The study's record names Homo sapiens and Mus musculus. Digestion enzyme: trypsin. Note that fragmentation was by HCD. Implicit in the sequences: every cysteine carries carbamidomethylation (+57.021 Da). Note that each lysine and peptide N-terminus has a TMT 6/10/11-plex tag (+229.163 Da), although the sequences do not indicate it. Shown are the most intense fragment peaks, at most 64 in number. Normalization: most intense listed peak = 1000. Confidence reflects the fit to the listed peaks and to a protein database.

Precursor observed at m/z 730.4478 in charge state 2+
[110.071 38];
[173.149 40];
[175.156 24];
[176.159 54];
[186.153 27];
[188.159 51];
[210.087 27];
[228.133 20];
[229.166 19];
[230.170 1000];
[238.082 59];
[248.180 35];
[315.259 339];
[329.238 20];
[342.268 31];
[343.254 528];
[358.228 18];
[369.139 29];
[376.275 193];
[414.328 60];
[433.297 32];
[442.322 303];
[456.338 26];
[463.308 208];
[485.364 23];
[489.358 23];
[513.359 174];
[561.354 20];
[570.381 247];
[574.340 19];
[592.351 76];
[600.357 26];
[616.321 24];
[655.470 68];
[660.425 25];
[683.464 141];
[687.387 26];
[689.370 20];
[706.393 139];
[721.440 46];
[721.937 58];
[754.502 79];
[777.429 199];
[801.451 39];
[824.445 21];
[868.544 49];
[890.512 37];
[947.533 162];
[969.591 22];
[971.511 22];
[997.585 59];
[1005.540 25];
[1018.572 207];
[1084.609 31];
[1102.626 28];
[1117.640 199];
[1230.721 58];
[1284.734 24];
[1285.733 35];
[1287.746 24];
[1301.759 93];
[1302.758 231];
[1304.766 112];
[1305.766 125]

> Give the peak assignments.
y1: 376.275
y2: 463.308
y3: 592.351
y4: 706.393
y5: 777.429
y6: 890.512
y7: 947.533
y8: 1018.572
y9: 1117.640
b1: 343.254
b2: 442.322
b3: 513.359
b4: 570.381
b5: 683.464
b6: 754.502
b7: 868.544
b8: 997.585
y3-H2O: 574.340
y4-NH3: 689.370
a1: 315.259
a2: 414.328
a3: 485.364
a5: 655.470
a8: 969.591
precursor-H2O(2+): 721.440
precursor-NH3(2+): 721.937
internal-VAG: 228.133
cleaved tag: 230.170

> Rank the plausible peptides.
#1 IVAGIANESK (prob. 99%)

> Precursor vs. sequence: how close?
Error -0.1 ppm vs. calculated m/z 730.4479.